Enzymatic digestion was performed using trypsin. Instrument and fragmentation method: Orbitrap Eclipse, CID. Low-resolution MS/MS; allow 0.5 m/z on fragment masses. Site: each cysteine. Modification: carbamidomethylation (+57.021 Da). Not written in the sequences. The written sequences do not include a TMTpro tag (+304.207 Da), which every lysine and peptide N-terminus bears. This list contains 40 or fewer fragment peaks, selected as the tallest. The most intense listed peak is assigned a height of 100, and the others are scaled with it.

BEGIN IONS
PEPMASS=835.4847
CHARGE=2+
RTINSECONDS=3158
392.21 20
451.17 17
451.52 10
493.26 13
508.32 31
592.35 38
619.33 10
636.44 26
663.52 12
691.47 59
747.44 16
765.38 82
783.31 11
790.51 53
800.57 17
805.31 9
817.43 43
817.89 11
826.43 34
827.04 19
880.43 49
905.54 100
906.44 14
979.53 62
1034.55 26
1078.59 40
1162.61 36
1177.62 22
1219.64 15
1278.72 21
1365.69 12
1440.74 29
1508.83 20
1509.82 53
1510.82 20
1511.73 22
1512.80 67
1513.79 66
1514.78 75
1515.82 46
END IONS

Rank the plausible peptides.
#1 STVVVDEQGK	99%

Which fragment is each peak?
y1 +K (451.17); y2 +G (508.32); y3 +Q (636.44); y4 +E (765.38); y5 +D (880.43); y6 +V (979.53); y7 +V (1078.59); y8 +V (1177.62); y9 +T (1278.72); b1 +S (392.21); b2 +T (493.26); b3 +V (592.35); b4 +V (691.47); b5 +V (790.51); b6 +D (905.54); b7 +E (1034.55); b8 +Q (1162.61); b9 +G (1219.64); y3-NH3 (619.33); y4-H2O (747.44); a4 (663.52); parent-H2O++ (826.43); b6 isotope (906.44)

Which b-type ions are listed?
b1, b2, b3, b4, b5, b6, b7, b8 and b9.

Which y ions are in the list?
y1, y2, y3, y4, y5, y6, y7, y8 and y9.